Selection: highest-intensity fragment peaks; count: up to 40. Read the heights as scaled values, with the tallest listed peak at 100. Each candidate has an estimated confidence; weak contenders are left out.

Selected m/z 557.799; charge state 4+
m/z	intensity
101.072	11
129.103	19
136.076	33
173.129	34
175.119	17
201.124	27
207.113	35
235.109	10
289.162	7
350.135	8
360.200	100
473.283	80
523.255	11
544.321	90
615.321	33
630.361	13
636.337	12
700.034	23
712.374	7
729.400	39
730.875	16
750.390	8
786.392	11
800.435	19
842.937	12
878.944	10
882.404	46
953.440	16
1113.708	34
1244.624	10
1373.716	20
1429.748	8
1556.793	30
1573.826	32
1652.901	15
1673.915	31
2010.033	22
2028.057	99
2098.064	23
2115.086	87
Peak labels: 101.072 imm. Q | 173.129 a2 | 175.119 y1 | 201.124 b2 | 289.162 y2 | 360.200 y3 | 473.283 y4 | 544.321 y5 | 615.321 y12²⁺ | 712.374 y7-NH3 | 729.400 y7 | 750.390 b15²⁺ | 800.435 y8 | 842.937 b17²⁺ | 1556.793 b16 | 2010.033 y20-H2O | 2028.057 y20 | 2098.064 y21-NH3 | 2115.086 y21
Proposed sequence: LSSGLRINSAKDDAAGQAIANR
Reliability: 99%
Alternatives: -
Mods: none
Formula: C91H158N32O33
Calculated monoisotopic mass: 2227.1669 Da
Matched intensity: 64%
Backbone bonds with an ion: 11 of 21
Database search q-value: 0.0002
Order not shown by the fragments: S3-A10, K11-A14

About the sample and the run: Species: Escherichia coli. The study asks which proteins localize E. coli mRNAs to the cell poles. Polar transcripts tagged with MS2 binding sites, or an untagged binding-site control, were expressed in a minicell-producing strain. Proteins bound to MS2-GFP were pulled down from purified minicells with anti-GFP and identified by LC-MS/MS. Conditions of this sample: strain: chi1488 (minicell-producing); material: minicells (cell poles); extract: anti-GFP pull-down of MS2-GFP-bound RNA, on-bead tryptic digest. Cleavage enzyme: trypsin. For these measurements the instrument was Q Exactive Plus. Where isotope peaks gave a fragment's charge, it was converted to its singly charged m/z.